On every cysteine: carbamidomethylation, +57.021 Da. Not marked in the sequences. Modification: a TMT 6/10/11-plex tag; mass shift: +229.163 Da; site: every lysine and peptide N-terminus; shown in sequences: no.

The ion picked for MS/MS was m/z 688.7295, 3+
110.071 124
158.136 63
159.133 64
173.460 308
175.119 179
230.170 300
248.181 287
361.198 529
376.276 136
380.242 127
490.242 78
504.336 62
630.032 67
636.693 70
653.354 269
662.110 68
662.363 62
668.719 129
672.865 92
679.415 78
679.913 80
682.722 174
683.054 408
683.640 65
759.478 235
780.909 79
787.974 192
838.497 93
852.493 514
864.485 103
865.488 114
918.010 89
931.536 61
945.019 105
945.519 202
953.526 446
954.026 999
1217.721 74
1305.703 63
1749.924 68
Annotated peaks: {"y1 +R": 175.12, "y2 +W": 361.20, "y3 +E": 490.24, "y8": 1305.70, "y8++": 653.35, "b3 +GKD": 759.48, "b3++": 380.24, "b8++": 787.97, "b9++ +E": 852.49, "parent-H2O+++": 682.72, "parent-NH3+++": 683.05, "whole tag": 230.17}
Proposed peptide: GKDSEKIEEWR
Certainty: fairly confident, 90%
Precursor error: +2.3 ppm
Share of listed intensity explained: 42%
Cleavages seen: 4 of 10
Taxon: Homo sapiens
Measured neutral mass: 2063.167 Da
Order not fixed by the main ion series: G1-D3, S4-E8

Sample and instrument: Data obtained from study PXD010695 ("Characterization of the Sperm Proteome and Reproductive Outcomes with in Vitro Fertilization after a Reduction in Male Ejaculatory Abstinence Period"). Material from Homo sapiens was analysed. Sample conditions: material: sperm from semen; clinical group: normal. Protease used: trypsin. Mass spectrometer: Orbitrap Fusion. Fragmentation method: HCD.